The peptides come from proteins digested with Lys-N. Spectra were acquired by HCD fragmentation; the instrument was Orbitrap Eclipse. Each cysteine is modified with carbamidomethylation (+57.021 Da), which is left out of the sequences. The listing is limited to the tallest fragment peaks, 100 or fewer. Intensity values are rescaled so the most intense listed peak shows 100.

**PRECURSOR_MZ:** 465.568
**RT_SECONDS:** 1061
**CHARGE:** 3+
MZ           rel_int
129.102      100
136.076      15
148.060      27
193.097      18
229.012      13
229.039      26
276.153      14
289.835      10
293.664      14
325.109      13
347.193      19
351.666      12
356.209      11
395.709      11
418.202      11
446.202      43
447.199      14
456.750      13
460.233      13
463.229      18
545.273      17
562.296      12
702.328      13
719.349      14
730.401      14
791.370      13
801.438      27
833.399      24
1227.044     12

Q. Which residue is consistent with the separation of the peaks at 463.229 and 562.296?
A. Gap: 99.067 | Match: valine (V) | Residue mass: 99.068

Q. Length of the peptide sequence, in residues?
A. Length: 12 residues.

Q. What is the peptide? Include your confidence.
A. {"KGYNVNDEKAKE": 0.99}

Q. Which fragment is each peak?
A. [(136.08, "imm(Y)"), (148.06, "y1"), (276.15, "y2"), (293.66, "y5-18^2+"), (347.19, "y3"), (351.67, "y6-17^2+"), (446.20, "b4-17"), (463.23, "b4"), (545.27, "b5-17"), (562.30, "b5"), (702.33, "y6-17"), (719.35, "y6"), (791.37, "b7"), (833.40, "y7")]